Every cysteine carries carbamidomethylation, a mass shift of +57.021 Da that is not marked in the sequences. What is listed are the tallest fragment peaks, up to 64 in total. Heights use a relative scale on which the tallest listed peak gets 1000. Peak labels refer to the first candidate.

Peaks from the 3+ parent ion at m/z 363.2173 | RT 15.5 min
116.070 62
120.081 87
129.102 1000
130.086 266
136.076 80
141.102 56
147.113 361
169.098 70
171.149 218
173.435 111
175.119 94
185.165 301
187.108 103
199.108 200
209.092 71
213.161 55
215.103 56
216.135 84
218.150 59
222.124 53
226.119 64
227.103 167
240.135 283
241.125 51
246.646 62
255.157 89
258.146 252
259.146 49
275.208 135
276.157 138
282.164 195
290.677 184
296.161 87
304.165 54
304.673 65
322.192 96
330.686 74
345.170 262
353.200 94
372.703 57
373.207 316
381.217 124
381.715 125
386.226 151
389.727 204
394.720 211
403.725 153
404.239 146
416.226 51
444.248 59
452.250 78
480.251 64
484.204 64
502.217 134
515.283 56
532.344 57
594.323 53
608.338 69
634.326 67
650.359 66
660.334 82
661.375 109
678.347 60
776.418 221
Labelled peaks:
* 129.102 = y1-H2O
* 147.113 = y1
* 185.165 = a2
* 130.086 = y1-NH3
* 776.418 = y6
* 275.208 = y2
* 661.375 = y5
* 322.192 = y5-H2O^2
* 532.344 = y4
* 213.161 = b2
Proposed peptides:
#1 LVVDEKEKK [99%]
PTMs: none
Mass error: +1.5 ppm
Intensity explained: 30%
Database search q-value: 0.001

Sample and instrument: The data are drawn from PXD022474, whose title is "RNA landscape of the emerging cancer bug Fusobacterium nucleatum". Sampled organism(s): Fusobacterium nucleatum subsp. nucleatum ATCC 23726. The digest was prepared with trypsin. Tandem mass spectra were obtained on Orbitrap Fusion by means of HCD fragmentation.